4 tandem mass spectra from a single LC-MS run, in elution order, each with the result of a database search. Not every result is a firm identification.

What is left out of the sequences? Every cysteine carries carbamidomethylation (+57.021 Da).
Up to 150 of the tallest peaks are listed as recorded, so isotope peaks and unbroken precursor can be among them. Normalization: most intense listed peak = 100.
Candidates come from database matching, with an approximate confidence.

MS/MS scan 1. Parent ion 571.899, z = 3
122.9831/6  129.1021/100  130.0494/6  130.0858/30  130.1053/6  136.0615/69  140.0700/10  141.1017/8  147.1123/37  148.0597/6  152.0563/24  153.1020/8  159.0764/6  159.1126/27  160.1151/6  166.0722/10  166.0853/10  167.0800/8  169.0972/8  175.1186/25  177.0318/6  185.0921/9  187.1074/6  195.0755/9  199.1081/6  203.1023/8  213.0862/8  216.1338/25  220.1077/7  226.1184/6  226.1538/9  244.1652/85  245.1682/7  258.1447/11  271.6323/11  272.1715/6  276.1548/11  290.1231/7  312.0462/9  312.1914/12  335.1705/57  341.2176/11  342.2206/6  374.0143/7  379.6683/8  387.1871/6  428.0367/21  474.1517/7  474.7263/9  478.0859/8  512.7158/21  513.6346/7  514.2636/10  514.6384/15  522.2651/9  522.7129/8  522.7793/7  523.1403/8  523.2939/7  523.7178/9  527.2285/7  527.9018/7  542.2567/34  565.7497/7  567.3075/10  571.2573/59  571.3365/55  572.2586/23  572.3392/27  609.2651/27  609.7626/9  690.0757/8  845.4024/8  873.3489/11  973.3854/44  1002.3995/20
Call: ETS(+79.97)VSKEDTDHEEK, probability 0.60; alternatively ET(+79.97)SVSKEDTDHEEK, probability 0.40
The doubt is over which residue is modified.
From protein: PC4 and SFRS1-interacting protein (PSIP1, F6W6Z6) | Position in protein: 114-127 | Species: Macaca mulatta | Measured neutral mass: 1712.675 Da
Peak labels for the leading candidate:
y1-H2O 129.1021
y1-NH3 130.0858
y1-H2O 13C 130.1053
y1 147.1123
y3^2 203.1023
b2-H2O 213.0862
y2-H2O 258.1447
y4^2 271.6323
y2 276.1548
y6^2 379.6683
y3-H2O 387.1871
y4 542.2567
y9^2 565.7497
y10^2 609.2651
y10^2 13C 609.7626
y7 873.3489
y8 1002.3995

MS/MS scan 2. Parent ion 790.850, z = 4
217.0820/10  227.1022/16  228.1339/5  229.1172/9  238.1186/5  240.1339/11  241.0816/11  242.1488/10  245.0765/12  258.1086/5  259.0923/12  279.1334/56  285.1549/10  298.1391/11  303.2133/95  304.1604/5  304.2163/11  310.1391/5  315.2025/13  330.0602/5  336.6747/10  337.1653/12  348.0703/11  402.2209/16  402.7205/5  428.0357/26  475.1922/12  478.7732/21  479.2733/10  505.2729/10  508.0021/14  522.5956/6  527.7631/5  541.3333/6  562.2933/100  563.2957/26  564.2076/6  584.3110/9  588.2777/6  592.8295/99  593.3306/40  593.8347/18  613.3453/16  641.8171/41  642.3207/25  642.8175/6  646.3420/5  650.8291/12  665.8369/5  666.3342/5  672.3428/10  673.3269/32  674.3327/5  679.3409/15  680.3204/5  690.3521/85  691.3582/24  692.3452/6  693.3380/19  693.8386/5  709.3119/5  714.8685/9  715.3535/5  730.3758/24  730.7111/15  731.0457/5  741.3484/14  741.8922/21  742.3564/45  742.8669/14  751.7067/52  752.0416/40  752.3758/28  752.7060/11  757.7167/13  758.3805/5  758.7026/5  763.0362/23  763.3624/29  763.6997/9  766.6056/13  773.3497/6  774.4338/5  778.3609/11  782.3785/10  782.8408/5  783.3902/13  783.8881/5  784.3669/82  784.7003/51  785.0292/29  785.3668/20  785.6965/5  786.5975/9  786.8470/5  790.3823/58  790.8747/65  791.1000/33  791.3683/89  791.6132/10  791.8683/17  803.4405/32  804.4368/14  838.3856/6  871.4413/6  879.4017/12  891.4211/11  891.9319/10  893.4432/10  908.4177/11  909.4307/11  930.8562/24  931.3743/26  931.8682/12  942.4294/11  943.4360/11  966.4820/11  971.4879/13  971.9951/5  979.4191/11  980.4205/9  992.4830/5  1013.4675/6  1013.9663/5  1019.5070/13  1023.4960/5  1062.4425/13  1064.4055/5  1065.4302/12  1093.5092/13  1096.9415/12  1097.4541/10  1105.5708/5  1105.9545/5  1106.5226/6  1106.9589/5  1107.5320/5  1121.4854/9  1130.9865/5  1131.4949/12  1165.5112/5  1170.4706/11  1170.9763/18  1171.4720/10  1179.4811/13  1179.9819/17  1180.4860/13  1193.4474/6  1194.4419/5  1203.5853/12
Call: LDVS(+79.97)HSDTEESVTDHAGPPSSELQGSDKR, probability 0.40; alternatively LDVSHS(+79.97)DTEESVTDHAGPPSSELQGSDKR, probability 0.40; alternatively LDVSHSDT(+79.97)EESVTDHAGPPSSELQGSDKR, probability 0.15; alternatively LDVSHSDTEES(+79.97)VTDHAGPPSSELQGSDKR, probability 0.05
The doubt is over which residue is modified.
Measured neutral mass: 3159.371 Da
Peak labels for the leading candidate:
b2 229.1172
y2 303.2133
y2 13C 304.2163
y6-H2O^2 336.6747
y6-NH3^2 337.1653
y7^2 402.2209
y7^2 13C 402.7205
y4 505.2729
y15^3 522.5956
y5 562.2933
y5 13C 563.2957
y12-H2O^2 641.8171
y12-H2O^2 13C 642.3207
y12-H2O^2 13C2 642.8175
y12^2 650.8291
y6-H2O 672.3428
y6-NH3 673.3269
y6-NH3 13C 674.3327
y13^2 679.3409
y6 690.3521
y6 13C 691.3582
y14^2 714.8685
y15^2 783.3902
y15^2 13C 783.8881
precursor-NH3^4 786.5975
precursor-NH3^4 13C 786.8470
y7 803.4405
y7 13C 804.4368
y17^2 891.4211
b17^2 930.8562
y9 1019.5070
b20-H2O^2 1062.4425
b9 1064.4055
b21-H2O^2 1105.9545
y10 1106.5226
y10 13C 1107.5320
b22-H2O^2 1170.4706
b22-H2O^2 13C 1170.9763
b22-H2O^2 13C2 1171.4720
b22^2 1179.4811
b22^2 13C 1179.9819
b22^2 13C2 1180.4860
b10 1193.4474
b10 13C 1194.4419
y11 1203.5853

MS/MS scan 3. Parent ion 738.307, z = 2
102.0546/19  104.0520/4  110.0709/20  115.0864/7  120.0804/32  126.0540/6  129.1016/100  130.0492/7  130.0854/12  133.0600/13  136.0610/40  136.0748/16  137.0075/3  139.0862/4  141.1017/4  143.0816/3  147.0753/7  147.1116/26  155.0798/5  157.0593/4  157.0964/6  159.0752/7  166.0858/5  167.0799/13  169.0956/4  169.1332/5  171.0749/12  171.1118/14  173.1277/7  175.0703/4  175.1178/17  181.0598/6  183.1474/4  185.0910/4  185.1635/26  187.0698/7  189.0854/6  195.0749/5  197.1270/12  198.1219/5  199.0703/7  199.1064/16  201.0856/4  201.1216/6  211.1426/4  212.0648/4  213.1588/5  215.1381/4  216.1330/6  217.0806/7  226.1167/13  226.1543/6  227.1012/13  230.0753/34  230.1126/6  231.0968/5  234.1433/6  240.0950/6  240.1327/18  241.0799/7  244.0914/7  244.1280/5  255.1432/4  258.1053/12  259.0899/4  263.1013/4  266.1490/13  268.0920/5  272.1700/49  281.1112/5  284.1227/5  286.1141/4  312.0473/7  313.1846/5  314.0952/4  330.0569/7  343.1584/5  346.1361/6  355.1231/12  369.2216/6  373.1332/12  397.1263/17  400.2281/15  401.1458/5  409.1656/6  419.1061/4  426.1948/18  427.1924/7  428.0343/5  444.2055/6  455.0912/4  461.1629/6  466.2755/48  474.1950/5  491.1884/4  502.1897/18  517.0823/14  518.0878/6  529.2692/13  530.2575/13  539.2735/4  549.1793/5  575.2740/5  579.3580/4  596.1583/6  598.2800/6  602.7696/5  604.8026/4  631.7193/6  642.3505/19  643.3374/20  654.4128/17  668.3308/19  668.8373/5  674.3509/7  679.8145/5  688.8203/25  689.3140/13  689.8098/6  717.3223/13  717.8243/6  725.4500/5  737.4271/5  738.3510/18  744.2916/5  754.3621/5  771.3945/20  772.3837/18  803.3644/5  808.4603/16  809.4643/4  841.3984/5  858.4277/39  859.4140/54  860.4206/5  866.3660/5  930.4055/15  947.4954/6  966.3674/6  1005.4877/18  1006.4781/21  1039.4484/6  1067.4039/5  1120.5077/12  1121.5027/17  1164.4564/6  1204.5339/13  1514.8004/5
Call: S(+79.97)STDFSELEQPR, probability 0.45; alternatively SS(+79.97)TDFSELEQPR, probability 0.40; alternatively SST(+79.97)DFSELEQPR, probability 0.10
The doubt is over which residue is modified.
Measured neutral mass: 1474.599 Da
Peak labels for the leading candidate:
immonium E 102.0546
immonium F 120.0804
b2-H3PO4 157.0593
y1 175.1178
y2-NH3 255.1432
b3-H3PO4 258.1053
y2 272.1700
b4-H3PO4 373.1332
y3 400.2281
y4 529.2692
y10-NH3^2 602.7696
y5 642.3505
y6-NH3 754.3621
y6 771.3945
y7-NH3 841.3984
y7 858.4277
y8 1005.4877
y10-NH3 1204.5339

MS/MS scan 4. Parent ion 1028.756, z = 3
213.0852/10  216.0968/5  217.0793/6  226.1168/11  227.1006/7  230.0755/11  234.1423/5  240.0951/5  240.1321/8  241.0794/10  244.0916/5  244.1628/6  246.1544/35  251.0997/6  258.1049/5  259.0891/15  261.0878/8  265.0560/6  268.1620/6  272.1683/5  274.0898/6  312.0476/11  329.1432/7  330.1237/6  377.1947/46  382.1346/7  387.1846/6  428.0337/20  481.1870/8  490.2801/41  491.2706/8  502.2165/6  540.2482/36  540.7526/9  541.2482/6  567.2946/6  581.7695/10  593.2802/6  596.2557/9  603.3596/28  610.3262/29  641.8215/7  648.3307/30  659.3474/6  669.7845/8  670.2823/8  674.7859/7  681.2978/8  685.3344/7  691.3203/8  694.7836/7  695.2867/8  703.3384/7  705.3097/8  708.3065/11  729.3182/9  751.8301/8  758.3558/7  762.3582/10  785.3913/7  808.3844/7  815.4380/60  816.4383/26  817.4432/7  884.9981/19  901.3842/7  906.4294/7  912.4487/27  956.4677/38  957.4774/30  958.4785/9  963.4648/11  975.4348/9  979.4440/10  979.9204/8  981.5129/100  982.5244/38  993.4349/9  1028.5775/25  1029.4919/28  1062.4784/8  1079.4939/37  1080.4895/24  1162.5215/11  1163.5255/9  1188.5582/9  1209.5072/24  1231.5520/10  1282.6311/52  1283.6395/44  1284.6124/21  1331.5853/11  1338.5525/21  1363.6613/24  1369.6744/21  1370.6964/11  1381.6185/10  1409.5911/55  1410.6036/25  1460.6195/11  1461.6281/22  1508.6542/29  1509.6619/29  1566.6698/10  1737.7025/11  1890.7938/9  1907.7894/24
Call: DMPHPLAGSSSEEAVGGDST(+79.97)PS(+79.97)PDLLMAR, probability 0.80; alternatively DMPHPLAGSSSEEAVGGDS(+79.97)TPS(+79.97)PDLLMAR, probability 0.10
The doubt is over which residue is modified.
Measured neutral mass: 3083.246 Da
Peak labels for the leading candidate:
int(PD) 213.0852
int(AGS) 216.0968
int(SE) 217.0793
int(GGD) 230.0755
int(EE-H2O) 241.0794
y2 246.1544
int(EE) 259.0891
int(PS(+79.97)) 265.0560
int(VGGD) 329.1432
y3 377.1947
b4 481.1870
y4 490.2801
y9-H3PO4^2 491.2706
y9^2 540.2482
y9^2 13C 540.7526
y10-H3PO4^2 581.7695
b12-H2O^2 596.2557
y5 603.3596
b13^2 669.7845
b13^2 13C 670.2823
b6 691.3203
b14^2 705.3097
b7 762.3582
y7 815.4380
y7 13C 816.4383
y7 13C2 817.4432
b10-H2O 975.4348
y9-H3PO4 981.5129
y9-H3PO4 13C 982.5244
b10 993.4349
b11-H2O 1062.4784
y9 1079.4939
y9 13C 1080.4895
y10-H3PO4 1162.5215
y10-H3PO4 13C 1163.5255
b12 1209.5072
b13 1338.5525
b14 1409.5911
b14 13C 1410.6036
b15 1508.6542
b15 13C 1509.6619
b18 1737.7025
b20-H3PO4 1907.7894

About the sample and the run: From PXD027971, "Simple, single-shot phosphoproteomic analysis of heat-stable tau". Species in the dataset: Macaca mulatta and Rattus norvegicus. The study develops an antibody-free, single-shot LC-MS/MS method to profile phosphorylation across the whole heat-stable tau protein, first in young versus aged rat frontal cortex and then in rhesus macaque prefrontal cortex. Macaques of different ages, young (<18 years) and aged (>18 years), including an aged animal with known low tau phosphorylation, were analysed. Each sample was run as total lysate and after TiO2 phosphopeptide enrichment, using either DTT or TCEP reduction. Heat-stable (boiled, high salt, beta-mercaptoethanol) brain lysate; DTT or TCEP reduction, iodoacetamide alkylation, trypsin digestion, C18 desalting; total or TiO2-enriched phosphopeptides; nanoAcquity C18 140 min gradient, Q Exactive Plus, top-20 DDA HCD. Sample details: material: dorsolateral prefrontal cortex; time: 25.3 years of age; age group: aged; extract: heat-stable fraction, TiO2 phosphopeptide enrichment. Cleavage enzyme: trypsin.